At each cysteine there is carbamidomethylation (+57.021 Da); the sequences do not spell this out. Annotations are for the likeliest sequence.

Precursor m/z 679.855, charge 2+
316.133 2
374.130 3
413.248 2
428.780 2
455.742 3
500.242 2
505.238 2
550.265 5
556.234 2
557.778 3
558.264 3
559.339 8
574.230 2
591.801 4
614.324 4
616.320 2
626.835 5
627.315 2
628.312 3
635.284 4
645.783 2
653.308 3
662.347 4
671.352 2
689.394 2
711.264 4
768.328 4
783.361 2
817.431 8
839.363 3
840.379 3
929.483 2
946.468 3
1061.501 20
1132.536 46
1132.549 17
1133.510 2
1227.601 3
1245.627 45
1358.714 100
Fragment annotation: 559.339 y4, 817.431 y6, 946.468 y7, 1061.501 y8, 1132.536 y9, 1245.627 y10, 413.248 b4, 671.352 y5-NH3, 558.264 y9-NH3²⁺, 1227.601 y10-H2O, 1358.714 precursor
Rank 1: ILADEEEHKFK
Probability correct: 99%
Close rivals: none in contention
Calculated mass: 1357.6878 Da
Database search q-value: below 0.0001
Observed mass: 1357.695 Da

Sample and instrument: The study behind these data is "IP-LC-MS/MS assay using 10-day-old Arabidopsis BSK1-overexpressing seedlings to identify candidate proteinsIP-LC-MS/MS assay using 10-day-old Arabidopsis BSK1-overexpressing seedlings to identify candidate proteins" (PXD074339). Source organism: Arabidopsis thaliana. Experimental condition: material: seedlings; time: 10 days; extract: anti-GFP immunoprecipitation. Enzyme used for proteolysis: trypsin. The measurements used timsTOF Pro as the mass spectrometer and CID for fragmentation.